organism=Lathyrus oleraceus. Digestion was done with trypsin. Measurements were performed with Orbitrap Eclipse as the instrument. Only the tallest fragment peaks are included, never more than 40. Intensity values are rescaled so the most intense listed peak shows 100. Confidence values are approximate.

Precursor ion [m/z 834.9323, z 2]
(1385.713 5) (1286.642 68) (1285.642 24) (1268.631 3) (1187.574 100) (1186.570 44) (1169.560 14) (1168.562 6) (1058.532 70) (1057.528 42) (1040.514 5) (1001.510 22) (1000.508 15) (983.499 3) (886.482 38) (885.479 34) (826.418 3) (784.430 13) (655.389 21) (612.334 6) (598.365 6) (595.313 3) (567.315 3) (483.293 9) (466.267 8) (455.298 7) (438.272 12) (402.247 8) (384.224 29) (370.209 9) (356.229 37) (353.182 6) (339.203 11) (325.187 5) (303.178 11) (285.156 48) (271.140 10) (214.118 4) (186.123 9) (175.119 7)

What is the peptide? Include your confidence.
LGNVVEGN[+0.9840]TEGPVVQR (0.99)

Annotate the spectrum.
175.119 is y_1, 303.178 is y_2, 402.247 is y_3, 598.365 is y_5, 655.389 is y_6, 784.430 is y_7, 885.479 is y_8, 1000.508 is y_9, 1057.528 is y_10, 1186.570 is y_11, 1285.642 is y_12, 285.156 is b_3, 384.224 is b_4, 483.293 is b_5, 612.334 is b_6, 466.267 is b_5-NH3, 595.313 is b_6-NH3, 356.229 is a_4, 455.298 is a_5, 826.418 is precursor-NH3^2+, 186.123 is int. NV-CO, 214.118 is int. NV, 271.140 is int. GNV, 370.209 is int. GNVV, 886.482 is y_8 13C

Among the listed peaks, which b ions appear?
b3, b4, b5 and b6.

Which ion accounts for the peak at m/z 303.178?
That's y_2 at m/z 303.178, in other words the last 2 residues (QR), charge 1+.

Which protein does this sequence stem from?
Protein TOC75, chloroplastic (TOC75, Q43715, Pisum sativum), residues 368 to 383; it is shared, with other genes numbering 1.